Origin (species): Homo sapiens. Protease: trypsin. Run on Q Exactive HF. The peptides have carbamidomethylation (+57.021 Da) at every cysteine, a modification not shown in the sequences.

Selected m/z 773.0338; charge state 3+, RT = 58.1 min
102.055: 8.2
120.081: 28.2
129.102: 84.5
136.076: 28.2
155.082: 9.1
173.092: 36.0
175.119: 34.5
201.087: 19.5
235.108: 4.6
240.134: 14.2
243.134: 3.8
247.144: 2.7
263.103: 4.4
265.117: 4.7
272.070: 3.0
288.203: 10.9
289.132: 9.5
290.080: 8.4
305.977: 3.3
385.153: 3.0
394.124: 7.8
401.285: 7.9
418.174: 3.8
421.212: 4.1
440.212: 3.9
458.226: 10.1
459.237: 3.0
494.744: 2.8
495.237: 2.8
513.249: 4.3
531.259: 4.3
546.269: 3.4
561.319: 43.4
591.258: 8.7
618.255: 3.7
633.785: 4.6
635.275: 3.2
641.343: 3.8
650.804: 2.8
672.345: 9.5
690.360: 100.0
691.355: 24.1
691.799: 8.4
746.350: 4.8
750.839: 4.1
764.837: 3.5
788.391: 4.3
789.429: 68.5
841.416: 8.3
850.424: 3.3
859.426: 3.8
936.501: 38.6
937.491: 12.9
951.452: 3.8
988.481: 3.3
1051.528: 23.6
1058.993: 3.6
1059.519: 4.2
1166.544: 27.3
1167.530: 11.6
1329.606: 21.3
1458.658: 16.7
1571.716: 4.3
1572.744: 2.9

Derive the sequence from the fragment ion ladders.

Precursor: m/z 773.0338; charge: 3+; neutral mass: 2316.080 Da.

y-ion ladder, read starting at the C-terminus, from H2O plus a proton (19.018):
y1 175.119: +156.101 = R
y2 288.203: +113.084 = L/I
y3 401.285: +113.082 = L/I
y4 561.319: +160.034 = C(+57.02)
y5 690.360: +129.041 = E
y6 789.429: +99.069 = V
y7 936.501: +147.072 = F
y8 1051.528: +115.027 = D
y9 1166.544: +115.016 = D
y10 1329.606: +163.062 = Y
y11 1458.658: +129.052 = E
How far from the last y ion to MH+? 858.43 = residues left unassigned

The b series is read from the N-terminus and starts from a proton (1.007):
b2 201.087: +200.080 = tentatively A + E, order unknown
b4 458.226: +257.139 = tentatively E + K, or R + T, order unknown
b5 618.255: +160.029 = C(+57.02)
b6 746.350: +128.095 = K
b7 859.426: +113.076 = L/I
b8 988.481: +129.055 = E

Putting the steps together: {200.080}{257.139}CKLEYDDFVECLLR. This is not a full sequence. L is written for L/I.

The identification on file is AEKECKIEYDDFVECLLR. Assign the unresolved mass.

- AE: calculated 200.080, observed 200.080
- KE: calculated 257.138, observed 257.139
The whole peptide comes to 2316.077 Da, against 2316.080 measured.

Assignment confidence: 99%
Assigned peaks:
E immonium 102.055
F immonium 120.081
Y immonium 136.076
a2 173.092
y1 175.119
b2 201.087
int(DF-CO) 235.108
int(IE) 243.134
int(FV) 247.144
int(DF) 263.103
int(EC-H2O) 272.070
y2 288.203
int(CK) 289.132
int(EC) 290.080
int(YDD) 394.124
y3 401.285
int(KEC) 418.174
b7-H2O²⁺ 421.212
b4-H2O 440.212
b4 458.226
b8²⁺ 494.744
int(ECKI) 531.259
int(KECK) 546.269
y4 561.319
b5 618.255
b10²⁺ 633.785
y5-H2O 672.345
y5 690.360
b6 746.350
b12²⁺ 764.837
y6 789.429
b7-H2O 841.416
y13²⁺ 850.424
b7 859.426
y7 936.501
b8 988.481
y8 1051.528
y16²⁺ 1058.993
y9 1166.544
y10 1329.606
y11 1458.658
y12 1571.716